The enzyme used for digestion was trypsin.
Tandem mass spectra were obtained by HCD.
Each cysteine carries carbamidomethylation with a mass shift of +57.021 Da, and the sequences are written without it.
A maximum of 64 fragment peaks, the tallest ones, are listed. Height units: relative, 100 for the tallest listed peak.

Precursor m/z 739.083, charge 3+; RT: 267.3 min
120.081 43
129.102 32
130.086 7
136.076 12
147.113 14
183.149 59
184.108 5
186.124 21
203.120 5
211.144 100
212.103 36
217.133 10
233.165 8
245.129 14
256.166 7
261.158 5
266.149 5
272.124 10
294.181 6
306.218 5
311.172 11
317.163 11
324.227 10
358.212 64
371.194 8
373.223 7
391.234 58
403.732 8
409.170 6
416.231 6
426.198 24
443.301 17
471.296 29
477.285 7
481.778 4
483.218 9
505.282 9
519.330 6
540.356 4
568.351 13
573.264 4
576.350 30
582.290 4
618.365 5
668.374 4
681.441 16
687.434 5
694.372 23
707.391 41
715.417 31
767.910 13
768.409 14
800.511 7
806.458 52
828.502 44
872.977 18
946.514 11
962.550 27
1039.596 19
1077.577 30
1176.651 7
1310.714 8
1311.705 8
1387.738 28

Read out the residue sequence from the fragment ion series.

Precursor record: m/z 739.083 | charge 3+ | neutral mass 2214.227 Da.

The y series goes from the C-terminus, and its starting value is water plus a proton (19.018):
y1 147.113: +128.095 = K
y2 294.181: +147.068 = F
y3 391.234: +97.053 = P
y4 519.330: +128.096 = K
y5 576.350: +57.020 = G
y6 707.391: +131.041 = M
y7 806.458: +99.067 = V
y ion 962.550: +156.092 = a gap that fits R, or G + V (order open)
y ion 1077.577: +115.027 = D
y ion 1176.651: +99.074 = V
y ion 1387.738: +211.087 = a gap that fits N + P (order open)
From: last y ion; to: whole peptide (MH+); difference: 827.50 = a gap, left open

Take a proton (1.007) as the start and read the b series from the N-terminus:
b2 211.144: +210.137 = a gap that fits L/I + P (order open)
b3 324.227: +113.083 = L/I
b4 471.296: +147.069 = F
b5 568.351: +97.055 = P
b7 828.502: +260.151 = a gap that fits F + L/I (order open)
b9 1039.596: +211.094 = a gap that fits N + P (order open)
b ion 1310.714: +271.118 = a gap that fits D + R (order open)

Joining the ladders at b 1310.714 and y 962.550: 57.02 = G
Joining the ladders at b 1310.714 and y 806.458: 99.07 = V

These steps get as far as <gap 210.137>LFP<gap 260.151><gap 211.094>VDGVVMGKPFK, leaving the gaps open. L stands for leucine or isoleucine, which have the same mass.

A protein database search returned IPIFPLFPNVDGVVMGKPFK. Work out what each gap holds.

- IP: calculated 210.137, observed 210.137
- LF: calculated 260.152, observed 260.151
- PN: calculated 211.096, observed 211.094
Total: 2214.228 Da calculated, 2214.227 Da from the precursor.

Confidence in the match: very strong
Ions assigned: Imm-F = 120.081, y1-H2O = 129.102, y1-NH3 = 130.086, y1 = 147.113, a2 = 183.149, internal-PN-CO = 184.108, internal-GK = 186.124, b2 = 211.144, internal-PN = 212.103, internal-FP-CO = 217.133, internal-IF-CO = 233.165, internal-FP = 245.129, internal-GVV = 256.166, internal-IF = 261.158, internal-VDG = 272.124, y2 = 294.181, b3-H2O = 306.218, internal-PNV = 311.172, internal-MGK = 317.163, b3 = 324.227, internal-PIF = 358.212, internal-VDGV = 371.194, y3-H2O = 373.223, y3 = 391.234, y7^2 = 403.732, internal-VMGK = 416.231, internal-PNVD = 426.198, a4 = 443.301, b4 = 471.296, y9^2 = 481.778, internal-PNVDG = 483.218, internal-FPLF = 505.282, y4 = 519.330, a5 = 540.356, b5 = 568.351, y5 = 576.350, internal-PNVDGV = 582.290, internal-PLFPNV = 668.374, y13^2 = 694.372, y6 = 707.391, internal-PIFPLF = 715.417, y14^2 = 767.910, y14^2 iso1 = 768.409, a7 = 800.511, y7 = 806.458, b7 = 828.502, y16^2 = 872.977, y17^2 = 946.514, y9 = 962.550, b9 = 1039.596, y10 = 1077.577, y11 = 1176.651, b12 = 1310.714, y13 = 1387.738